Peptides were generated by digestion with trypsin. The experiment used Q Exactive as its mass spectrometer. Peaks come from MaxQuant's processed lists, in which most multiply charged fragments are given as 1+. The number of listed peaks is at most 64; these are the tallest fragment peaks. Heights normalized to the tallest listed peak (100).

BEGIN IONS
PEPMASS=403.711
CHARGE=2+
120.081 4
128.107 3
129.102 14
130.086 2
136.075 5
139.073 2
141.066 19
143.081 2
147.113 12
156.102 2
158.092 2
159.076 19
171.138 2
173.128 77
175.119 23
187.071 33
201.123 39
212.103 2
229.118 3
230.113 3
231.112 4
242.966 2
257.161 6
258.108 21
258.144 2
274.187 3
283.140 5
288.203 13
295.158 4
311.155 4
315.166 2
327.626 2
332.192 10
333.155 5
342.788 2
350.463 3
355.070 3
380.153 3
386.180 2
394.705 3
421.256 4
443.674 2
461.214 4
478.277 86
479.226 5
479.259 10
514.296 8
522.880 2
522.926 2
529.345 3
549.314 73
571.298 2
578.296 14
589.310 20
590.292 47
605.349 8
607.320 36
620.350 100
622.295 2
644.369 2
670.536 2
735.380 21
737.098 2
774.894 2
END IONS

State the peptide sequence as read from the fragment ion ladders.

The 2+ precursor ion, m/z 403.711, has neutral mass 805.407 Da.

Reading the y ions from the C-terminus, with water plus a proton (19.018) as the start:
y1 175.119: +156.101 = R
y2 274.187: +99.068 = V
y3 421.256: +147.069 = F
y4 478.277: +57.021 = G
y5 549.314: +71.037 = A
y6 620.350: +71.036 = A
y7 735.380: +115.030 = D
Gap between the last y ion and the whole peptide (MH+): 71.03 = A

b ions: N-terminus first, starting mass one proton (1.007):
b? 187.071: +186.064 = a mass that would fit W, or A + D, or E + G
b? 258.108: +71.037 = A

ADAAGFVR is the matched peptide, and its calculated mass is 805.408 Da.

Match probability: 99%
Fragment ions:
* 120.08 = immonium F
* 143.08 = internal AA
* 158.09 = y1-NH3
* 159.08 = a2
* 175.12 = y1
* 187.07 = b2
* 230.11 = a3
* 257.16 = y2-NH3
* 258.11 = b3
* 274.19 = y2
* 394.71 = precursor-H2O 2+
* 421.26 = y3
* 478.28 = y4
* 549.31 = y5
* 620.35 = y6
* 735.38 = y7